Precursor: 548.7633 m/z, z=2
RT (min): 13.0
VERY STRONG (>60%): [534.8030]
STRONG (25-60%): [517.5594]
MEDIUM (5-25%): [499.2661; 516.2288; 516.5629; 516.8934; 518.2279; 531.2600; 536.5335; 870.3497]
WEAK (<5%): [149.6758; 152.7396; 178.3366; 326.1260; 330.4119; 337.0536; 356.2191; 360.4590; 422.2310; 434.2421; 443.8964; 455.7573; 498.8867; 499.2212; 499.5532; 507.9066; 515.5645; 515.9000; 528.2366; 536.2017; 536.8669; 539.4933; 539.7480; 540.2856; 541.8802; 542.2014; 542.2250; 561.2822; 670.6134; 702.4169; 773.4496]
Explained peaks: 870.3497: y8, 356.2191: b3 +LIE, 539.7480: prec-H2O²⁺
Top hit: LIEDGTM[Oxidation]SSK
Probability correct: 60%
Could also be: n/a

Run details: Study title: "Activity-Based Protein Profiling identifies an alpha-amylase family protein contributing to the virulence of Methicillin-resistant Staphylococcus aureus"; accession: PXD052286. The analysed material came from Staphylococcus aureus. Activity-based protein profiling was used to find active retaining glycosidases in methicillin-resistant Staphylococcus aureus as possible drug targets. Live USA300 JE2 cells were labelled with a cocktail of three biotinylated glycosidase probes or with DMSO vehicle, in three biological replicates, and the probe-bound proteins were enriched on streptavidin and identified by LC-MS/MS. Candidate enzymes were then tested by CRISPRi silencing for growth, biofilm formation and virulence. The digest was prepared with trypsin. Spectra from LTQ Orbitrap, fragmentation method CID.